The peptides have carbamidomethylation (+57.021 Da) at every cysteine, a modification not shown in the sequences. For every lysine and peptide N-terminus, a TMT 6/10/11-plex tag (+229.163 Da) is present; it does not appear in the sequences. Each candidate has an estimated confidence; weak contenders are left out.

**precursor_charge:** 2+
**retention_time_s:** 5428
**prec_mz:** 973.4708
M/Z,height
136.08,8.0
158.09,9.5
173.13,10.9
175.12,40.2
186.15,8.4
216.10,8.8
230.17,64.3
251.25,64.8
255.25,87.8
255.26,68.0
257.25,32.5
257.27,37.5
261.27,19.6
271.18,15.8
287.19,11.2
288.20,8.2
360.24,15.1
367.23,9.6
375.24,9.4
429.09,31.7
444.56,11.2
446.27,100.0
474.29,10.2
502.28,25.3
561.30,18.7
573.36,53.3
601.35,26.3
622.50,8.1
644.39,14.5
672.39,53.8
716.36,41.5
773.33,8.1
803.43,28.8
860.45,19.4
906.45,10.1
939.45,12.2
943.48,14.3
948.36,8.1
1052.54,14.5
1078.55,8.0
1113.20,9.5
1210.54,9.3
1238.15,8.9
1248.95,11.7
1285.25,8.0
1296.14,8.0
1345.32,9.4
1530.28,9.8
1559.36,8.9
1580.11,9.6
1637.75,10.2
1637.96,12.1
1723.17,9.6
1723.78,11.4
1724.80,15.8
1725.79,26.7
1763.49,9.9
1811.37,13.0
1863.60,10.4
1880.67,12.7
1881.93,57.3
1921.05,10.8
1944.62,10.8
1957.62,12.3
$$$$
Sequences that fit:
1) GTGGVAMGM(+15.99)YNTDASIR (0.99)
Error: +1.8 ppm; Explained intensity: 42%; Cleavages seen: 12 of 16; Species: Cyprinodon variegatus; Observed mass: 1944.927 Da
Peak assignments:
136.08 imm Y
158.09 y1-NH3
175.12 y1
216.10 internal TGG
230.17 tag ion
271.18 y2-NH3
287.19 b1
288.20 y2
360.24 a2
375.24 y3
446.27 y4
474.29 a4
502.28 b4
561.30 y5
573.36 a5
601.35 b5
644.39 a6
672.39 b6
803.43 b7
860.45 b8
939.45 y8
943.48 b9-CH4SO

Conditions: Origin (species): Cyprinodon variegatus. Sample details: run type: fraction series; material: liver; sex: male; TMT mix: 5 ethinyl estradiol 100 ng/L pools and 5 solvent control (DMSO) pools; time: 7 days exposure. The enzyme used for digestion was trypsin. Instrument of acquisition: LTQ Orbitrap Elite.